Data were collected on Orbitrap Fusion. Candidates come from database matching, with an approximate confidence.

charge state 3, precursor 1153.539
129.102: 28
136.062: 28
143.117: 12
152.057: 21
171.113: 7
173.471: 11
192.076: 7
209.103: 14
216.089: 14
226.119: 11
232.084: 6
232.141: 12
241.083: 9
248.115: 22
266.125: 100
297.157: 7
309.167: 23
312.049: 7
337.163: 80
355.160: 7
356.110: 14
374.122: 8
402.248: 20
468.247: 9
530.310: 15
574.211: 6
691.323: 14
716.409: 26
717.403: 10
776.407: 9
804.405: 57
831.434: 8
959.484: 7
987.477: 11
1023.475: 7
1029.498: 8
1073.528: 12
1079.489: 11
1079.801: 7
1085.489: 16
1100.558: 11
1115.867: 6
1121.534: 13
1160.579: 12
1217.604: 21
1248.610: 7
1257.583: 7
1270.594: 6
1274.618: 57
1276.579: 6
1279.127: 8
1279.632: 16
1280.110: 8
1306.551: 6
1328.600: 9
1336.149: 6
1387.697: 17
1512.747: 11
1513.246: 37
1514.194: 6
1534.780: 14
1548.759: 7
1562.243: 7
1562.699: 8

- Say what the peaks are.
  y2 232.141 | y4 402.248 | y5 530.310 | y7 716.409 | y8 831.434 | y9 959.484 | y10 1073.528 | y11 1160.579 | y12 1217.604 | y13 1274.618 | y14 1387.697 | y15 1534.780 | y28++ 1513.246 | b3 266.125 | b4 337.163 | b7 691.323 | b8 804.405 | b10 1029.498 | b11 1100.558 | b21++ 1121.534 | y13-NH3 1257.583 | y24-H2O++ 1270.594 | y25-H3PO4++ 1279.127 | y29-H3PO4++ 1512.747 | b3-H2O 248.115 | b19-H3PO4++ 987.477 | a4 309.167 | a8 776.407 | internal LG-CO 143.117 | internal LG 171.113 | internal AH 209.103 | internal PQ 226.119 | internal APQ 297.157 | internal PQE 355.160 | internal PQEL 468.247 | y7 isotope 717.403 | y25-H3PO4++ isotope 1279.632

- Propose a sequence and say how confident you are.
  GAHAPQELPQAKGS(+79.97)DDELFLGGSNQDSVQGLGR (confident)